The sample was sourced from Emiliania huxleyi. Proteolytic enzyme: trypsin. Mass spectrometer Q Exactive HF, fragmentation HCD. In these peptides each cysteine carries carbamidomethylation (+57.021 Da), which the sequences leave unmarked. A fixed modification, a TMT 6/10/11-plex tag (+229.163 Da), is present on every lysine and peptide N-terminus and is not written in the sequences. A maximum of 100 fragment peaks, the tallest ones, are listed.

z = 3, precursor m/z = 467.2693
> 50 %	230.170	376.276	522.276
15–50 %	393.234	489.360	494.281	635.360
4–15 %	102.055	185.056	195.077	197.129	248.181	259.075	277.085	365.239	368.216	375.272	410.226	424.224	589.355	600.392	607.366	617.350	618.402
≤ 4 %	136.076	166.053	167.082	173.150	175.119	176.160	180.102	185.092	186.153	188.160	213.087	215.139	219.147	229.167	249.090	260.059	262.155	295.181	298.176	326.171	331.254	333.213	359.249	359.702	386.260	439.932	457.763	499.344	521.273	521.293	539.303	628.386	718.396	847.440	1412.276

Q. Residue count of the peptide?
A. A total of 7 residues.

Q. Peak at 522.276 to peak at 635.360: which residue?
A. That is a gap of 113.084, so it matches leucine or isoleucine (L/I) (residue mass 113.084).

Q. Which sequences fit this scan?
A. YEIM[+15.9949]EIK [0.99]

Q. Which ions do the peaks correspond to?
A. immonium E (102.06); immonium Y (136.08); whole tag (230.17); int M[+15.9949]E-CO (249.09); int M[+15.9949]E-H2O (259.08); int M[+15.9949]E (277.09); y1-NH3 (359.25); a1 (365.24); y1 (376.28); b1 (393.23); y2 (489.36); a2 (494.28); b2 (522.28); y3-H2O (600.39); a3 (607.37); b3-H2O (617.35); y3 (618.40); b3 (635.36); b4-CH4SO (718.40); b5-CH4SO (847.44)